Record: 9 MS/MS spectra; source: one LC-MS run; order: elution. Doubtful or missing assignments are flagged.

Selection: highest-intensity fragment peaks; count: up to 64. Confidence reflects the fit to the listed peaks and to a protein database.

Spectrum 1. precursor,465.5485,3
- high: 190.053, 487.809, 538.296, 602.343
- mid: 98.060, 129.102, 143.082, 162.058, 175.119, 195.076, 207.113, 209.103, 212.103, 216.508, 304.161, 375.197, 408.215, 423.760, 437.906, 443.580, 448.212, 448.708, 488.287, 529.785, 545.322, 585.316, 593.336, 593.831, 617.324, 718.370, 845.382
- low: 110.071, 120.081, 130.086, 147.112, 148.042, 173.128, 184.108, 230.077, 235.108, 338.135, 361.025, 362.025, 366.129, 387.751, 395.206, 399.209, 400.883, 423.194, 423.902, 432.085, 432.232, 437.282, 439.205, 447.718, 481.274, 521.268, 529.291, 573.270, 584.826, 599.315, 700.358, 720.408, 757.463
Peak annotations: 175.119: y1 +R, 399.209: y3 +HS, 573.270: y5 +SS, 845.382: y8 +GSQ, 423.194: y8++, 235.108: b2 +SF, 207.113: a2, 110.071: imm H, 120.081: imm F
Best candidate: SFDSLGSQSSHSR
Certainty: 0.90

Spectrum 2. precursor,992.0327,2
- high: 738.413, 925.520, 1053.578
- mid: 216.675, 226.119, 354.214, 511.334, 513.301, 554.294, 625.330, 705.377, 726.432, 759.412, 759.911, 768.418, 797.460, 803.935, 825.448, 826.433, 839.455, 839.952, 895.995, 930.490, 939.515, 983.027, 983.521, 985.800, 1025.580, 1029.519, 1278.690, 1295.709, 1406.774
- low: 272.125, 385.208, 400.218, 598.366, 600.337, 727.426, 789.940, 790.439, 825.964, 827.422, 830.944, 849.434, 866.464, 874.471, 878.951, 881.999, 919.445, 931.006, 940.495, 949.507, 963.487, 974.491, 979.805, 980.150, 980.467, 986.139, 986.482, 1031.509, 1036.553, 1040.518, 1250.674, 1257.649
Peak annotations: 705.377: y7, 930.490: y9 +PQ, 1257.649: y12 +AQQ, 878.951: y16++, 511.334: b4, 598.366: b5 +S, 726.432: b6 +Q, 797.460: b7 +A, 925.520: b8 +Q, 1053.578: b9 +Q, 1278.690: b11 +PQ, 1406.774: b12 +K, 768.418: b13++ +E, 803.935: b14++ +A, 839.455: b15++ +A, 895.995: b16++ +L, 939.515: b17++ +S, 1036.553: b9-NH3, 759.412: b13-H2O++, 759.911: b13-NH3++, 830.944: b15-NH3++, 931.006: b17-NH3++, 1025.580: a9, 983.027: precursor-H2O++, 983.521: precursor-NH3++, 226.119: QP internal, 272.125: EAA internal, 354.214: PQK internal, 385.208: EAAL internal, 400.218: KEAA internal, 554.294: PQKEA internal, 625.330: PQKEAA internal, 839.952: b15++ 13C
Best candidate: ILQRSQAQQPQKEAALSS
Certainty: 0.99

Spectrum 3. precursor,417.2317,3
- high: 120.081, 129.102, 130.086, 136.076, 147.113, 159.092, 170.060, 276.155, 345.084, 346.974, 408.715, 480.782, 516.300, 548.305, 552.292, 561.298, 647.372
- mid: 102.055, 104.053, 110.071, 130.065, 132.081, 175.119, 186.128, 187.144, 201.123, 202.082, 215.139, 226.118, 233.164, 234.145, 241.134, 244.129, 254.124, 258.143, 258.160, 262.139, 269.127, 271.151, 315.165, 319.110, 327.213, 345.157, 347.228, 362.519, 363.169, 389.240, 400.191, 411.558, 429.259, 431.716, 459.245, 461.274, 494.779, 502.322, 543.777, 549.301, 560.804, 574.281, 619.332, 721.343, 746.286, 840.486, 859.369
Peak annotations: 147.113: y1 +K, 262.139: y2 +D, 327.213: b5++, 429.259: b7++ +FG, 494.779: b8++ +M, 552.292: b9++ +D, 129.102: y1-H2O, 130.086: y1-NH3, 244.129: y2-H2O, 840.486: b7-NH3, 543.777: b9-NH3++, 411.558: precursor-NH3+++, 104.053: imm M, 120.081: imm F
Best candidate: RLLNRFGMDK
Certainty: 0.90

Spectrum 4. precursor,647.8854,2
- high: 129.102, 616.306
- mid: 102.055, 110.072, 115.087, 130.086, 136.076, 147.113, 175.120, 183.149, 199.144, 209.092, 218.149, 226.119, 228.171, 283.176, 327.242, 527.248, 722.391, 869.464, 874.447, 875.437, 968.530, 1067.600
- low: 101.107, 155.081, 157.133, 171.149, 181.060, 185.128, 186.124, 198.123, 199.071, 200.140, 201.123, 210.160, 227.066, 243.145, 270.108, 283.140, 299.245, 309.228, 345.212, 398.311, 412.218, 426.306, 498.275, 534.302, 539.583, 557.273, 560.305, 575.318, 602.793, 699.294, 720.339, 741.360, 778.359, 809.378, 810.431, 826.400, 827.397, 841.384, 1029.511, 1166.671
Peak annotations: 147.113: y1 +K, 575.318: y5, 722.391: y6 +F, 869.464: y7 +F, 968.530: y8 +V, 1067.600: y9 +V, 534.302: y9++, 1166.671: y10 +V, 228.171: b2 +KV, 327.242: b3 +V, 426.306: b4 +V, 129.102: y1-H2O, 130.086: y1-NH3, 186.124: y2-H2O, 210.160: b2-H2O, 309.228: b3-H2O, 101.107: a1, 299.245: a3, 398.311: a4
Best candidate: KVVVFFTRNGK
Certainty: 0.99

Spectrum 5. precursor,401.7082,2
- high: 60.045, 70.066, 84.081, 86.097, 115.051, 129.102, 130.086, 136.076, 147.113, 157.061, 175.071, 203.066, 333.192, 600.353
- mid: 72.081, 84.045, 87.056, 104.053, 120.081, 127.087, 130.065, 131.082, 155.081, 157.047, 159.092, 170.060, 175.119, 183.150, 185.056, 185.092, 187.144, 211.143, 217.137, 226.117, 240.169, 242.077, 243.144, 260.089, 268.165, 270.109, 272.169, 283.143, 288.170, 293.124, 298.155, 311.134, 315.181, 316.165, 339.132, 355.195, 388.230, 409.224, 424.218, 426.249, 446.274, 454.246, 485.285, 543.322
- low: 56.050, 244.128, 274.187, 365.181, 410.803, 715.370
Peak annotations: 147.113: y1 +K, 333.192: y2 +W, 446.274: y3 +I, 543.322: y4 +P, 272.169: y4++, 600.353: y5 +G, 715.370: y6 +D, 203.066: b2 +SD, 260.089: b3 +G, 129.102: y1-H2O, 130.086: y1-NH3, 315.181: y2-H2O, 316.165: y2-NH3, 185.056: b2-H2O, 242.077: b3-H2O, 339.132: b4-H2O, 60.045: a1, 175.071: a2, 127.087: GP-CO internal, 155.081: GP internal, 183.150: PI-CO internal, 211.143: PI internal, 268.165: GPI internal, 270.109: DGP internal, 454.246: GPIW internal, 70.066: imm P, 84.081: imm K-NH3, 86.097: imm L/I, 159.092: imm W
Best candidate: SDGPIWK
Certainty: 0.99

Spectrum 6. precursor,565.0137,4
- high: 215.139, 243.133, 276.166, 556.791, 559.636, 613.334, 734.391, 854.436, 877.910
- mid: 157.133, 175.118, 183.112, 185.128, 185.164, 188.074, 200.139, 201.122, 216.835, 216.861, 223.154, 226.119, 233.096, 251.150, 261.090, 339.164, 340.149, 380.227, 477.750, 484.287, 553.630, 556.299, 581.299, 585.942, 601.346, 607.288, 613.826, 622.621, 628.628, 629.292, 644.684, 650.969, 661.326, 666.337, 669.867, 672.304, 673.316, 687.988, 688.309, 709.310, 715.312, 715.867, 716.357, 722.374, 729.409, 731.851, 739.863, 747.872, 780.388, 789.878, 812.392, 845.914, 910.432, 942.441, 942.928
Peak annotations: 175.118: y1 +R, 747.872: y12++, 812.392: y13++ +E, 877.910: y14++ +M, 942.441: y15++ +E, 628.628: y15+++, 672.304: y16+++ +M, 715.312: y17+++ +E, 243.133: b2 +LE, 601.346: y5-CH4SO, 729.409: y6-CH4SO, 715.867: y12-CH4SO++, 780.388: y13-CH4SO++, 845.914: y14-CH4SO++, 910.432: y15-CH4SO++, 215.139: a2
Best candidate: LEMEMEAARHEHQVM[+15.9949]LMR
Certainty: 0.65
Other possibilities: LEMEMEAARHEHQVMLM[+15.9949]R (confidence 0.25)
The peaks do not settle the modification site.

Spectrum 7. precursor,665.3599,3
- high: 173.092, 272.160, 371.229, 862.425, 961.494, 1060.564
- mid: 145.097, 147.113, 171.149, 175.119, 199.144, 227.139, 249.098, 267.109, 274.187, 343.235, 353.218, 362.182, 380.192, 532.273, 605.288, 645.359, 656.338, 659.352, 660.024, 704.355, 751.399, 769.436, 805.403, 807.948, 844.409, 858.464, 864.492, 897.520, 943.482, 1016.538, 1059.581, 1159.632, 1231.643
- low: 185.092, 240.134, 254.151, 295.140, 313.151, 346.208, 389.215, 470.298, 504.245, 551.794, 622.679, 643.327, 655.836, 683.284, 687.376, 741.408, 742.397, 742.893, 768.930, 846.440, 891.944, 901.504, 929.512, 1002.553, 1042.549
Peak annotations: 175.119: y1 +R, 901.504: y8, 1002.553: y9 +T, 1059.581: y10 +G, 687.376: y13++ +SNI, 751.399: y14++ +Q, 807.948: y15++ +L, 864.492: y16++ +L, 267.109: b2 +EH, 380.192: b3 +L, 704.355: b13++, 1042.549: y10-NH3, 742.397: y14-H2O++, 742.893: y14-NH3++, 249.098: b2-H2O, 362.182: b3-H2O, 659.352: precursor-H2O+++
Best candidate: EHLLQSNIGTGEKELGLR
Certainty: 0.99

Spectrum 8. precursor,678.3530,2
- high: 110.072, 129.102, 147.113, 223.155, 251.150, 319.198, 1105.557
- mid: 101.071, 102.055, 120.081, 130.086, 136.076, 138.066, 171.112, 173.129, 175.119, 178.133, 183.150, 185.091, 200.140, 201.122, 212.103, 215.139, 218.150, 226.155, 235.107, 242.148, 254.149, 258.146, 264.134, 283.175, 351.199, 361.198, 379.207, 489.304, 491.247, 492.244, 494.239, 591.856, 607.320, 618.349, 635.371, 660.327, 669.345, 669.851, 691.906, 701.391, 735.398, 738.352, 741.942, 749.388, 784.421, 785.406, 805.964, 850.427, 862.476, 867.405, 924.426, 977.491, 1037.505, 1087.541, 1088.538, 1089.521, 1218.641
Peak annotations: 147.113: y1 +K, 218.150: y2 +A, 319.198: y3 +T, 489.304: y5 +GL, 618.349: y6 +E, 749.388: y7 +M, 862.476: y8 +L, 977.491: y9 +D, 1105.557: y10 +Q, 1218.641: y11 +L, 251.150: b2 +HL, 379.207: b3 +Q, 494.239: b4 +D, 607.320: b5 +L, 867.405: b7 +ME, 924.426: b8 +G, 1037.505: b9 +L, 129.102: y1-H2O, 130.086: y1-NH3, 200.140: y2-H2O, 201.122: y2-NH3, 1087.541: y10-H2O, 1088.538: y10-NH3, 361.198: b3-H2O, 223.155: a2, 669.345: precursor-H2O++, 171.112: GL internal, 215.139: LT internal, 242.148: LQ internal, 101.071: imm Q, 102.055: imm E, 110.072: imm H, 669.851: precursor-H2O++ 13C
Best candidate: HLQDLMEGLTAK
Certainty: 0.99

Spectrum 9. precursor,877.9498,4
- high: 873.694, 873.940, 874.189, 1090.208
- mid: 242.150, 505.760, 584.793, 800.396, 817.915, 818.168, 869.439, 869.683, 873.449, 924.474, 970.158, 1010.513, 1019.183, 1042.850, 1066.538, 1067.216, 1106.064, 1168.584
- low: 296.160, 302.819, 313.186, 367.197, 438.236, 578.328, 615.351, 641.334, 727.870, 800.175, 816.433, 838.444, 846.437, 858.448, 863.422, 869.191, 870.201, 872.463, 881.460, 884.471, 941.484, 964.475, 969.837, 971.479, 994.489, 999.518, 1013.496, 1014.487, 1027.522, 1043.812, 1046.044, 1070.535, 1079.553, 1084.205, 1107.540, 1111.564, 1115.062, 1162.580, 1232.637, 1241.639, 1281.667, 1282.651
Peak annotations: 615.351: y5, 816.433: y7 +SN, 873.449: y8 +G, 1010.513: y9 +H, 505.760: y9++, 1111.564: y10 +T, 1168.584: y11 +G, 584.793: y11++, 1281.667: y12 +I, 641.334: y12++, 941.484: y18++, 969.837: y26+++, 242.150: b2 +QL, 313.186: b3 +A, 296.160: b3-NH3, 367.197: b4-NH3, 438.236: b5-NH3, 863.422: b15-NH3++, 1013.496: b18-H2O++, 1070.535: b19-NH3++, 1106.064: b20-NH3++, 1162.580: b21-NH3++, 1241.639: b23-NH3++, 873.694: precursor-NH3++++, 873.940: precursor-NH3++++ 13C, 874.189: precursor-NH3++++ 13C2
Best candidate: QLAAAFHEEFVVREDLMGLAIGTHGSNIQQAR
Certainty: 0.90

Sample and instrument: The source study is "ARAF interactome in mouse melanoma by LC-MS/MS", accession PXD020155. The sample material stems from Mus musculus. NP40 lysis; anti-ARAF immunoprecipitation with protein-A magnetic beads; on-bead trypsin/LysC digestion; C18 StageTip desalting; nanoLC on a 50 cm C18 column; Q Exactive HF-X, data-dependent top-20 HCD, label-free. Sample conditions: strain: NRAS-mutated mouse melanoma cells; material: cultured melanoma cells; medium: HAM F-12 with 10% fetal bovine serum; extract: anti-ARAF immunoprecipitation, on-bead tryptic digest. Proteolysis: trypsin. The measurements used Q Exactive HF-X as the mass spectrometer and HCD for fragmentation.